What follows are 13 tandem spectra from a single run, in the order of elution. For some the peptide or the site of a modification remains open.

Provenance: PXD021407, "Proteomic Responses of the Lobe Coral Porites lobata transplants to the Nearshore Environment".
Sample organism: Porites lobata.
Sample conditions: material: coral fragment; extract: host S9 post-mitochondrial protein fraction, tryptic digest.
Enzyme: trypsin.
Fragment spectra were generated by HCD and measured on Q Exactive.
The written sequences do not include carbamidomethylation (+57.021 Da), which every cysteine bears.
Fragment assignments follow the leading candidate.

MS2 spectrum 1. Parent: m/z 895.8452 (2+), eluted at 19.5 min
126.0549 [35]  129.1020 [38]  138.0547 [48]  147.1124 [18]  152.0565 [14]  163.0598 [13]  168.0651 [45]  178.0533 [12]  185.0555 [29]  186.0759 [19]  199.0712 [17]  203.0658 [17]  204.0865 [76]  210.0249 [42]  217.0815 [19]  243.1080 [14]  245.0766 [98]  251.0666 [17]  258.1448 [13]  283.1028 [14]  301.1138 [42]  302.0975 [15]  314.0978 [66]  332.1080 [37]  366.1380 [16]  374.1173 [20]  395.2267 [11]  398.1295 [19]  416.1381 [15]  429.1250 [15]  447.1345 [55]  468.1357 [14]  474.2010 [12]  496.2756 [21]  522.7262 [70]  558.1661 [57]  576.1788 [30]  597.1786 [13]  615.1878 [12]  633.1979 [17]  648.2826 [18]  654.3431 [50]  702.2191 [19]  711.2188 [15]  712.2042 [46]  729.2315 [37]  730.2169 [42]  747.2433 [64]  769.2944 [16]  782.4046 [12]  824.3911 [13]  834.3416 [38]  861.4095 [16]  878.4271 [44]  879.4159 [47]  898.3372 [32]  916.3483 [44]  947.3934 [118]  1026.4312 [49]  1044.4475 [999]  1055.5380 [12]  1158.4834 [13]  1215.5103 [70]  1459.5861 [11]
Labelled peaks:
129.10 → y1-H2O
147.11 → y1
185.06 → b2-H2O
199.07 → internal SE-H2O
203.07 → b2
217.08 → internal SE
245.08 → internal ED
258.14 → y2-H2O
283.10 → internal EGN-H2O
301.11 → internal EGN
302.10 → internal DEG
314.10 → b3-H2O
332.11 → b3
374.12 → internal EDE
416.14 → internal DEGN
429.13 → b4-H2O
447.13 → b4
474.20 → y8^2
522.73 → y9^2
558.17 → b5-H2O
576.18 → b5
615.19 → b6-H2O
633.20 → b6
648.28 → y5
729.23 → b7-H2O
730.22 → b7-NH3
747.24 → b7
834.34 → y7
947.39 → y8
1026.43 → y9-H2O
1044.45 → y9
1158.48 → y10
1215.51 → y11
1459.59 → y13
Candidate peptides:
- DSEDEGNPP[Oxidation]GENEEEK | more likely than not

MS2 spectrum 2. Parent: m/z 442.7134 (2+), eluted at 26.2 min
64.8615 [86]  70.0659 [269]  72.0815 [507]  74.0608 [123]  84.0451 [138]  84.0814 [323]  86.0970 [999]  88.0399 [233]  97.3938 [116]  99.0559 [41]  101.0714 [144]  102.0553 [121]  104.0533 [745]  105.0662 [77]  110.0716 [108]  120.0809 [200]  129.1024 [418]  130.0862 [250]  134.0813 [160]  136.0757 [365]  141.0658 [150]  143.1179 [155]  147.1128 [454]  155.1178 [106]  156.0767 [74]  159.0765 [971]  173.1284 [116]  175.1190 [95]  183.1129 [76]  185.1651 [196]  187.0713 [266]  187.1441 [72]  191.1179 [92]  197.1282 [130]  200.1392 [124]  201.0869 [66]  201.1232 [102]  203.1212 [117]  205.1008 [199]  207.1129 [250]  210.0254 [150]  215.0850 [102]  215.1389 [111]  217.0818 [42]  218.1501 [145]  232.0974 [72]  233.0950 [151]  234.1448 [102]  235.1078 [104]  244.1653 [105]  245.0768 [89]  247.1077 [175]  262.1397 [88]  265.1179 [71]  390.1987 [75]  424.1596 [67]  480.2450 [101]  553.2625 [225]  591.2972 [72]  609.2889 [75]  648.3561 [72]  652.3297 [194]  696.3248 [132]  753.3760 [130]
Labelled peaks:
72.08 → V immonium
74.06 → T immonium
84.05 → Q-NH3 immonium
84.08 → K-NH3 immonium
88.04 → D immonium
101.07 → Q immonium
104.05 → M immonium
129.10 → y1-H2O
130.09 → y1-NH3
136.08 → Y immonium
147.11 → y1
205.10 → a2
215.09 → b2-H2O
233.10 → b2
262.14 → y2
390.20 → y3
553.26 → y4
652.33 → y5
753.38 → y6
Candidate peptides:
- MTVYQDK | almost certain
Elemental formula: C38H61N9O13S; Intensity explained: 41%; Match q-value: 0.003; Order not shown by the fragments: none

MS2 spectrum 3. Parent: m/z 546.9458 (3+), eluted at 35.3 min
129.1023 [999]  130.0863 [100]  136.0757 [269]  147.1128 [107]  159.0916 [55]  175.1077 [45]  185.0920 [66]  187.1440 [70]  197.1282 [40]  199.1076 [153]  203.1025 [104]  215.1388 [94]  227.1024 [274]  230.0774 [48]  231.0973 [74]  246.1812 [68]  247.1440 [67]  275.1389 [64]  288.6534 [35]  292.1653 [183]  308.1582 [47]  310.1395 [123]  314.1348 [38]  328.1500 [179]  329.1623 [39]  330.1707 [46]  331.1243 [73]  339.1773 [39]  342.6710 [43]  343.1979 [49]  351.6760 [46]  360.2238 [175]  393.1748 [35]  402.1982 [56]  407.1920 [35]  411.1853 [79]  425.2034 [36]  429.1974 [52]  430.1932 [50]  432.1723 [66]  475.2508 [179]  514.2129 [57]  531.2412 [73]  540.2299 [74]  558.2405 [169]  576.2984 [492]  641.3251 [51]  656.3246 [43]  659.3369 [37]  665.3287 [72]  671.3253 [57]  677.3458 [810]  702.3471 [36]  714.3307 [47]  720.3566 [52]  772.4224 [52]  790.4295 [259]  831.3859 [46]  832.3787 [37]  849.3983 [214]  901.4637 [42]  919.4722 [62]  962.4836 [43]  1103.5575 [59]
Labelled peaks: nothing assigned
Candidate peptides: none found

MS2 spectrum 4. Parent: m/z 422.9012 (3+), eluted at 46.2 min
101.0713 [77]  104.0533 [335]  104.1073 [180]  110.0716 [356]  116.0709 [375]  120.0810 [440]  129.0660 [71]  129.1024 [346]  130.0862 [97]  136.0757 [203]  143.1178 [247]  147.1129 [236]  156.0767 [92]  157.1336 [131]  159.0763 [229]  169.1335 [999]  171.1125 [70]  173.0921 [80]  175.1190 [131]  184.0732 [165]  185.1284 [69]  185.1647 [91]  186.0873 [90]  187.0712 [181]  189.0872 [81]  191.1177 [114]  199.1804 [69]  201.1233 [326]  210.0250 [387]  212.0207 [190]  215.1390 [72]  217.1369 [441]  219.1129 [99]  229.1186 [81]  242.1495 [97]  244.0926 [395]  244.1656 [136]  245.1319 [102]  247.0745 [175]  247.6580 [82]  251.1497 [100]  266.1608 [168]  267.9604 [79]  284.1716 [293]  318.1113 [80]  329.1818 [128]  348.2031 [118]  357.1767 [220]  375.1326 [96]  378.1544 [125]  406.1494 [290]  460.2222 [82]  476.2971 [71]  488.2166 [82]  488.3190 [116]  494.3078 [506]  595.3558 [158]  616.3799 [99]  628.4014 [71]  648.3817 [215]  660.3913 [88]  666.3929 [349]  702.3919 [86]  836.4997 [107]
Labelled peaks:
104.05 → M immonium
110.07 → H immonium
129.10 → y1-H2O
130.09 → y1-NH3
147.11 → y1
217.14 → a2
242.15 → internal AGI
244.09 → internal DAG
245.13 → b2
247.66 → y4^2
266.16 → y2-H2O
284.17 → y2
318.11 → internal MDA
348.20 → internal PLH
357.18 → internal DAGI
375.13 → internal MDAG
460.22 → a5
476.30 → y4-H2O
488.22 → b5
494.31 → y4
595.36 → y5
648.38 → y6-H2O
666.39 → y6
836.50 → y8
Candidate peptides:
- LMDAGIATPLHK | almost certain
Elemental formula: C56H95N15O16S; Intensity explained: 42%; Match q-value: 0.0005; Order not shown by the fragments: L1-M2, D3-A4, P9-L10

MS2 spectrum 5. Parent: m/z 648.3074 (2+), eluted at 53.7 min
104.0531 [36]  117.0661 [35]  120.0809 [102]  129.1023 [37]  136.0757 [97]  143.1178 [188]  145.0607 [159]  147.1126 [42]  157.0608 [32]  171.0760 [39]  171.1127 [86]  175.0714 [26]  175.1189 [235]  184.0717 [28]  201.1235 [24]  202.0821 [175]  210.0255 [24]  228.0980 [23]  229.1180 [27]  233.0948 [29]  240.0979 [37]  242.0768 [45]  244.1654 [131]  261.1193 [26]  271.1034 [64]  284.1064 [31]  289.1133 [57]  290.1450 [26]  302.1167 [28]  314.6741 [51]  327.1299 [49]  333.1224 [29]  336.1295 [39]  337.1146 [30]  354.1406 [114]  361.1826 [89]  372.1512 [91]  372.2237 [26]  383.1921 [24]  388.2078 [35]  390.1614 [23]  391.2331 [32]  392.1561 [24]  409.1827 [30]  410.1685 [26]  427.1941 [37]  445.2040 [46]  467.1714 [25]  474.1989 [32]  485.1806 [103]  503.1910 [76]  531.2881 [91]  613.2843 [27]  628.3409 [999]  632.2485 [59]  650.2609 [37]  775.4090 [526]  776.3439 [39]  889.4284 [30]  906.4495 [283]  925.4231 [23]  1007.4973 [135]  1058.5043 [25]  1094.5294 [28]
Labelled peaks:
104.05 → M immonium
117.07 → a2
120.08 → F immonium
143.12 → internal GI-CO
145.06 → b2
171.11 → internal GI
175.12 → y1
184.07 → b3-H2O
202.08 → b3
233.09 → internal TM
261.12 → a4
271.10 → b4-H2O
289.11 → b4
290.15 → y2
314.67 → y6^2
361.18 → y3
372.15 → b5-H2O
388.21 → y7^2
390.16 → b5
503.19 → b6-H2O
531.29 → y5
628.34 → y6
650.26 → b7-H2O
775.41 → y7
889.43 → y8-NH3
906.45 → y8
1007.50 → y9
1094.53 → y10
Candidate peptides:
- SGGSTMFPGIADR | almost certain
Elemental formula: C54H86N16O19S; Intensity explained: 72%; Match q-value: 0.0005; Order not shown by the fragments: S1-G2, G9-I10

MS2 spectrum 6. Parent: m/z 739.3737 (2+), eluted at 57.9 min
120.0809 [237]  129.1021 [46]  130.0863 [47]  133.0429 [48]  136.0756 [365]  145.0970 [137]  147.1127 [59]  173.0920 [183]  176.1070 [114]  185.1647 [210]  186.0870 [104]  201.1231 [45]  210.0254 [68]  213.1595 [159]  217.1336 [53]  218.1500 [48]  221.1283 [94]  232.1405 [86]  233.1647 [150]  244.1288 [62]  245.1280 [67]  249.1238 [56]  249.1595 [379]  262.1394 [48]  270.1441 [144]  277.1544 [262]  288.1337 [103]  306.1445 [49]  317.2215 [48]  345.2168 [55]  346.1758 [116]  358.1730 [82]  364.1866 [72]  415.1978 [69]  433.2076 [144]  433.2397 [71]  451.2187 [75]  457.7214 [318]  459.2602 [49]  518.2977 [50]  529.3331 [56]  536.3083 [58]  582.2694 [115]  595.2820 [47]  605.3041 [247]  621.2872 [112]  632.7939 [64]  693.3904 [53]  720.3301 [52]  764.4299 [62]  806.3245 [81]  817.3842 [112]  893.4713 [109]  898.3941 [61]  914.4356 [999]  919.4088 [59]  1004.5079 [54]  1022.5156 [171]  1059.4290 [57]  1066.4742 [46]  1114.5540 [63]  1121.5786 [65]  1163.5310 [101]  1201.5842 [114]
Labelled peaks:
120.08 → F immonium
136.08 → Y immonium
201.12 → internal LS
217.13 → internal PF-CO
245.13 → internal PF
249.16 → a2
277.15 → b2
346.18 → b3-H2O
364.19 → b3
433.21 → b4-H2O
451.22 → b4
457.72 → y8^2
595.28 → internal PPDER
605.30 → y5
720.33 → y6
817.38 → y7
914.44 → y8
1114.55 → y10
1201.58 → y11
Candidate peptides:
- YLSSLPPDERPFG | almost certain
Elemental formula: C68H100N16O21; Intensity explained: 50%; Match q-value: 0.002; Order not shown by the fragments: Y1-L2, E9-G13

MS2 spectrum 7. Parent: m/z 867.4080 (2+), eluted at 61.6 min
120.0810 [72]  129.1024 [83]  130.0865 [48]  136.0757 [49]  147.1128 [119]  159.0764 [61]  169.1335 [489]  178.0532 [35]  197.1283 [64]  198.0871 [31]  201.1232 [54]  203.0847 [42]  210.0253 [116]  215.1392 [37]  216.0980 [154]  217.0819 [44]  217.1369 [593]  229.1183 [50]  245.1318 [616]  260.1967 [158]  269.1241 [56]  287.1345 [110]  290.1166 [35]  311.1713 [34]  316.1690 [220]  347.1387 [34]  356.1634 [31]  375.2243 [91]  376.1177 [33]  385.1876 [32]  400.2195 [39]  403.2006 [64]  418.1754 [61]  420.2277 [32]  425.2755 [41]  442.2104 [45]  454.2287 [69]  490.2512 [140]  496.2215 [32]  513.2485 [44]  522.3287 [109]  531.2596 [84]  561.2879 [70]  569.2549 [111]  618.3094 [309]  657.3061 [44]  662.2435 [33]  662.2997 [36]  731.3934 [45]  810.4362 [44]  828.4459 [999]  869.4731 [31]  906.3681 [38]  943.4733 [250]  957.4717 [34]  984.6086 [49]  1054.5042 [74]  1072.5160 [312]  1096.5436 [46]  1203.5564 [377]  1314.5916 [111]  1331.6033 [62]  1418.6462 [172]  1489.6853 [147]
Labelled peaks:
129.10 → y1-H2O
130.09 → y1-NH3
147.11 → y1
159.08 → internal AS
198.09 → internal SQ-H2O
201.12 → internal DL-CO
203.08 → internal MA
216.10 → internal SQ
217.14 → a2
229.12 → internal DL
245.13 → b2
260.20 → y2
269.12 → internal ASQ-H2O
287.13 → internal ASQ
290.12 → internal MAS
316.17 → b3
347.14 → internal SQM
375.22 → y3
376.12 → internal MED
385.19 → b4-H2O
403.20 → b4
418.18 → internal MASQ
454.23 → internal PLGAD
490.25 → y4
513.25 → b5-H2O
531.26 → b5
561.29 → y5
569.25 → internal PLGADD
618.31 → y6
657.31 → y12-H2O^2
662.30 → b6
731.39 → y7
810.44 → y8-H2O
828.45 → y8
906.37 → b8
943.47 → y9
1054.50 → y10-H2O
1072.52 → y10
1203.56 → y11
1314.59 → y12-NH3
1331.60 → y12
1418.65 → y13
1489.69 → y14
Candidate peptides:
- LMASQMEDPLGADDLK | almost certain
Elemental formula: C72H120N18O27S2; Intensity explained: 81%; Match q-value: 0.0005; Order not shown by the fragments: L1-M2

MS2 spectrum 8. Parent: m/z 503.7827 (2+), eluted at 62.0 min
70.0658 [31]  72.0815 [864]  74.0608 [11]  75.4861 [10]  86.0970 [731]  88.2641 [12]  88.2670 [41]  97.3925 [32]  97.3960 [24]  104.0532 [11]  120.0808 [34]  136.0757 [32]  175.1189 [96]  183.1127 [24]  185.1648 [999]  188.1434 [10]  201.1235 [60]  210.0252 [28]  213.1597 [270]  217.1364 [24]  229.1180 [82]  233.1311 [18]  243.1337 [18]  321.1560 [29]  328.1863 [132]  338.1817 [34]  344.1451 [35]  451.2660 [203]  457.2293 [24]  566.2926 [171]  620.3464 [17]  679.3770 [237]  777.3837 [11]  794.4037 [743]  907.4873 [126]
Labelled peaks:
72.08 → V immonium
86.10 → L/I immonium
136.08 → Y immonium
175.12 → y1
185.16 → a2
201.12 → internal LD-CO
213.16 → b2
229.12 → internal LD
321.16 → y2-NH3
328.19 → b3
338.18 → y2
344.15 → internal DLD
451.27 → y3
457.23 → internal LDLD
566.29 → y4
679.38 → y5
777.38 → y6-NH3
794.40 → y6
907.49 → y7
Candidate peptides:
- VLDLDLYR | almost certain
Elemental formula: C46H75N11O14; Intensity explained: 93%; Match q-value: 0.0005; Order not shown by the fragments: none

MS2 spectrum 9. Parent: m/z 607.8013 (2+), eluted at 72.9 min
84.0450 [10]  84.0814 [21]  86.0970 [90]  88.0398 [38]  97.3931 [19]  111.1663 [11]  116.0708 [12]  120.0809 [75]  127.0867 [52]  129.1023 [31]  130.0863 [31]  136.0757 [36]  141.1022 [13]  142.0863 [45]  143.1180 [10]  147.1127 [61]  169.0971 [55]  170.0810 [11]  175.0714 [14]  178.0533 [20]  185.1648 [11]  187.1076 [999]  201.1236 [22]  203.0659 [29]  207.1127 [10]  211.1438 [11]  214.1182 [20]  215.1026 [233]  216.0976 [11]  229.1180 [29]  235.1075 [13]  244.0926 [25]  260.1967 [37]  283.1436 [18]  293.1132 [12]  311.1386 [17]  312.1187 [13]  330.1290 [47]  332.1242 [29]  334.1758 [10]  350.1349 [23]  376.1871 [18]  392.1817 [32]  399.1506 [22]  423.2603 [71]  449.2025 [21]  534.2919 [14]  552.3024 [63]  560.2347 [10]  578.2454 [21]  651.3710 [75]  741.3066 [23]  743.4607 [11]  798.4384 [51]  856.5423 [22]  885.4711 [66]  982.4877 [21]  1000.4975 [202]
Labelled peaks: nothing assigned
Candidate peptides: unidentified

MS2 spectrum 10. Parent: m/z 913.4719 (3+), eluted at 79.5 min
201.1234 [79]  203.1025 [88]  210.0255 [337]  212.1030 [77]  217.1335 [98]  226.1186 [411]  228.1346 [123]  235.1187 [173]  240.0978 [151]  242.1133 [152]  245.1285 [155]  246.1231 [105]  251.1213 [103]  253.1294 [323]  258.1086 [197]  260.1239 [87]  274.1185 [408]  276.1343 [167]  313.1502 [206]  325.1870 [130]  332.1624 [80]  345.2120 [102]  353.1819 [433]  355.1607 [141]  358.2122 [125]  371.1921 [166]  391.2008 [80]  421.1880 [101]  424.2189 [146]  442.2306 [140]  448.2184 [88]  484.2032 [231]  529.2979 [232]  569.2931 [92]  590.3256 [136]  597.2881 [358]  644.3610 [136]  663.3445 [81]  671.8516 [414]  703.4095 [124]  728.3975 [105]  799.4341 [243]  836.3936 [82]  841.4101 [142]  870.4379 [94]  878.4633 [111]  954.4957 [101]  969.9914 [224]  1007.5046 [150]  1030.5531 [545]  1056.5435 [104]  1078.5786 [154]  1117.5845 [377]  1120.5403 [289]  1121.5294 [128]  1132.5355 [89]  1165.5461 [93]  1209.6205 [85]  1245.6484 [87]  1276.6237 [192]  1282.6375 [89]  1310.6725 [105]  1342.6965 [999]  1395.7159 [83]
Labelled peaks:
201.12 → internal LS
217.13 → internal PF-CO
226.12 → internal PQ
240.10 → b2-H2O
245.13 → internal PF
258.11 → b2
313.15 → internal PQS
353.18 → b3-H2O
355.16 → internal PAGE
358.21 → internal PFL
371.19 → b3
424.22 → b4-H2O
442.23 → b4
484.20 → internal PAGEE
590.33 → y5
597.29 → internal PAGEEL
663.34 → y12-NH3^2
671.85 → y12^2
703.41 → y6
728.40 → y13^2
799.43 → b7
969.99 → y18^2
1030.55 → y9
1117.58 → y10
1245.65 → y11
1282.64 → b12
1342.70 → y12
1395.72 → b13
Candidate peptides:
- EQLAPFLPAGEELPQSPTELSNTLR via the M+1 peak | highly likely
Elemental formula: C121H193N31O41; Intensity explained: 56%; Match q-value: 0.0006; Order not shown by the fragments: E1-Q2, P5-L7, P8-E12, P17-E19, S21-R25

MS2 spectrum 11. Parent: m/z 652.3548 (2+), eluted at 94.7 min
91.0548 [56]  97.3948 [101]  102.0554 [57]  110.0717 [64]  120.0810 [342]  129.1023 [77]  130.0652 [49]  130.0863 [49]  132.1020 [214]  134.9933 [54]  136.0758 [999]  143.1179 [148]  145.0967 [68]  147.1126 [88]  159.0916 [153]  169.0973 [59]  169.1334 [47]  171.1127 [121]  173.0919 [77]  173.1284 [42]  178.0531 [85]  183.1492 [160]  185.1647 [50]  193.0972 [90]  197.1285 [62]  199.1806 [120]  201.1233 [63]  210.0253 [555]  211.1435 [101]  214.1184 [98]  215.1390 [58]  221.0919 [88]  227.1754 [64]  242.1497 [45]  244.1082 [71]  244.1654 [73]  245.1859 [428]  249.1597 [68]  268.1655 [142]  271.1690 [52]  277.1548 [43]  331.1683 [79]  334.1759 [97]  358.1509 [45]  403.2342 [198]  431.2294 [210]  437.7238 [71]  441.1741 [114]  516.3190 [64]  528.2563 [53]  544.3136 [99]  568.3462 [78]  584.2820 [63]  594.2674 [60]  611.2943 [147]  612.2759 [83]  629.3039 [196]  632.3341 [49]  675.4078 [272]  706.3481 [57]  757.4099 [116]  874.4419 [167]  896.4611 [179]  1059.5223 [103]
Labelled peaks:
132.10 → y1
136.08 → Y immonium
145.10 → a2
159.09 → W immonium
173.09 → b2
227.18 → y2-H2O
245.19 → y2
268.17 → internal PIG
334.18 → internal IGY
358.15 → internal GWN
431.23 → internal PIGY
544.31 → internal PIGYL
611.29 → b6-H2O
612.28 → b6-NH3
629.30 → b6
675.41 → y6
896.46 → b9
1059.52 → b10
Candidate peptides:
- TAGWNVPIGYLL | more likely than not

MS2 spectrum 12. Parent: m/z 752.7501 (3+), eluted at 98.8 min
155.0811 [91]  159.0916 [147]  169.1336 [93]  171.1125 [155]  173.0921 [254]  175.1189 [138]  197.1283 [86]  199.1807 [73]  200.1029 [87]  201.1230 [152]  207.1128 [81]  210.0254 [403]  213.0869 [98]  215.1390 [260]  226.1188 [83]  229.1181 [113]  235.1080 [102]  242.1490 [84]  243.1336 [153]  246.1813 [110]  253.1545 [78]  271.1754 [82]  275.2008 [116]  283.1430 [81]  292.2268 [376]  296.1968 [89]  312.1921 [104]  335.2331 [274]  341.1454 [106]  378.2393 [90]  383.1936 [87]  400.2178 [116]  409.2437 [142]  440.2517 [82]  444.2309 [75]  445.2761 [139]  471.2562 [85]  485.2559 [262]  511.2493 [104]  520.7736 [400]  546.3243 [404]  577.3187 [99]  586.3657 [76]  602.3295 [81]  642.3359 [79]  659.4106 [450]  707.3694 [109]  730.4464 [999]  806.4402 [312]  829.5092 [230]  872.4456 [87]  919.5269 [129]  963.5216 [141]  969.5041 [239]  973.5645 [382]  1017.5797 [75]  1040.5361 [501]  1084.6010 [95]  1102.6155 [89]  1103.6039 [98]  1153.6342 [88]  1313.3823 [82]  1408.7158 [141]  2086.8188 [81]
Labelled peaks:
155.08 → internal GP
169.13 → internal PV-CO
171.11 → b2
197.13 → internal PV
200.10 → internal GAA
207.11 → internal YA-CO
213.09 → internal PD
215.14 → internal IT
226.12 → internal QP
235.11 → internal YA
242.15 → internal AAV
243.13 → internal LE
246.18 → y2
296.20 → internal PVV
341.15 → internal PDQ
383.19 → b4
445.28 → y5
511.25 → b5
546.32 → y6
659.41 → y7
707.37 → b7
730.45 → y8
806.44 → b8
829.51 → y9
969.50 → b9
973.56 → y11
1040.54 → b10
1084.60 → y12-H2O
1102.62 → y12
1153.63 → b11
1408.72 → b14-H2O
Candidate peptides:
- LGPDQPVVYALEGSVAITGAAVK via the M+1 peak | almost certain
Elemental formula: C102H167N25O32; Intensity explained: 56%; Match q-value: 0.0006; Order not shown by the fragments: L1-G2, P3-D4, P6-V7, G13-S14, G19-A21, V22-K23

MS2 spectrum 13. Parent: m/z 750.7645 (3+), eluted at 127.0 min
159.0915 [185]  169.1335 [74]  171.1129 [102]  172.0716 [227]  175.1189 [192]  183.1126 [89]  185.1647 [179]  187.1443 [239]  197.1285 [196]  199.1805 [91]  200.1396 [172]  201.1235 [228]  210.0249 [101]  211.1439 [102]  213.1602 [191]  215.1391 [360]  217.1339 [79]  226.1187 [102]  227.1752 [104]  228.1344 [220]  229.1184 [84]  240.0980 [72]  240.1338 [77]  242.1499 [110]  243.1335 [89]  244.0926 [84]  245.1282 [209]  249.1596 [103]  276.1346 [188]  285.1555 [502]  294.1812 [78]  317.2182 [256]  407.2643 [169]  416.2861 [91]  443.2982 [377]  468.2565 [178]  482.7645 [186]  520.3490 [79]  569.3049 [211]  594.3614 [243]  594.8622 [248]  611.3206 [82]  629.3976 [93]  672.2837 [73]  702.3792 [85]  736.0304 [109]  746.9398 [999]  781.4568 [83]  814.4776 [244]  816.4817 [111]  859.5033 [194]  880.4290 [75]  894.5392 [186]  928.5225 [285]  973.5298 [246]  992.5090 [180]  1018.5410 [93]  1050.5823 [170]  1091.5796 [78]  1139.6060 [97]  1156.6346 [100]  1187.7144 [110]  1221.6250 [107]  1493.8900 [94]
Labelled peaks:
187.14 → a2
197.13 → b2-H2O
215.14 → b2
226.12 → y4-NH3^2
285.16 → y5^2
294.18 → internal PPV
407.26 → internal PPVI
468.26 → y4
520.35 → internal PPVIL
569.30 → y5
594.36 → y11^2
594.86 → y11^2 13C
781.46 → y7
816.48 → y15^2
894.54 → y8
1187.71 → y11
Candidate peptides:
- ITFQQPFLSPPVILVTPSHK via the M+1 peak | highly likely
Elemental formula: C108H169N25O27; Intensity explained: 29%; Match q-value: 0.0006; Order not shown by the fragments: I1-T2, F3-Q5, P6-S9, P10-V12, L14-V15, P17-K20